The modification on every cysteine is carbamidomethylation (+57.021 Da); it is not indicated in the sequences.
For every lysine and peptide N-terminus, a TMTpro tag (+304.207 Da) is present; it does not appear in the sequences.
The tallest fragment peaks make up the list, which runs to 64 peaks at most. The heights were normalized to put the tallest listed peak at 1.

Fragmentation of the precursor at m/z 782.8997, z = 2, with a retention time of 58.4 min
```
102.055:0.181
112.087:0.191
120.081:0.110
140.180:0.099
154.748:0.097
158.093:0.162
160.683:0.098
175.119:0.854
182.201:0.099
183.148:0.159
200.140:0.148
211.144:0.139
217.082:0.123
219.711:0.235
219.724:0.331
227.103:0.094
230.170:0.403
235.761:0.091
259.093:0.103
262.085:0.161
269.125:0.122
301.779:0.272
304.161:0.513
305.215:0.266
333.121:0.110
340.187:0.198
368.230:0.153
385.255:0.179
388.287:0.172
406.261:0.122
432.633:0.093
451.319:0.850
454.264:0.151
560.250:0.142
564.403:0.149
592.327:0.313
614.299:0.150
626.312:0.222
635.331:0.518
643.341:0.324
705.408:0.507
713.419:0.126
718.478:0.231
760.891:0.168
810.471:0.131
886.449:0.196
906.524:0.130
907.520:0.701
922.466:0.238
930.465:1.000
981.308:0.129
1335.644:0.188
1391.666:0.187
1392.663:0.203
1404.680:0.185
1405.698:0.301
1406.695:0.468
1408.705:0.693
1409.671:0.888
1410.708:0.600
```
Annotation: 175.119 y1 +R, 304.161 y2 +E, 643.341 y5 +PLE, 930.465 y7 +WT, 406.261 b1 +T, 635.331 b3 +ND, 922.466 b5 +WT, 158.093 y1-NH3, 626.312 y5-NH3, 340.187 internal-PLE, 102.055 immonium E, 112.087 immonium R-NH3, 305.215 intact tag
Suggested sequence: TNDWTPLEER [near certain]
Elemental formula: C62[13C]7H106N16[15N]2O23; Theoretical neutral mass: 1563.7854 Da; Bonds covered: 5 of 9; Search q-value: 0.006; Precursor neutral mass: 1563.785 Da; Residues whose order the peaks leave open: N2-D3, W4-T5, P6-E8

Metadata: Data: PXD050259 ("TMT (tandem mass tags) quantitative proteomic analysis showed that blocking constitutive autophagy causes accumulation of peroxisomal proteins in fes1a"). Organism: Arabidopsis thaliana. The sample: material: seedlings; medium: MS solid medium. The protease used was trypsin. Acquisition: HCD on Q Exactive HF.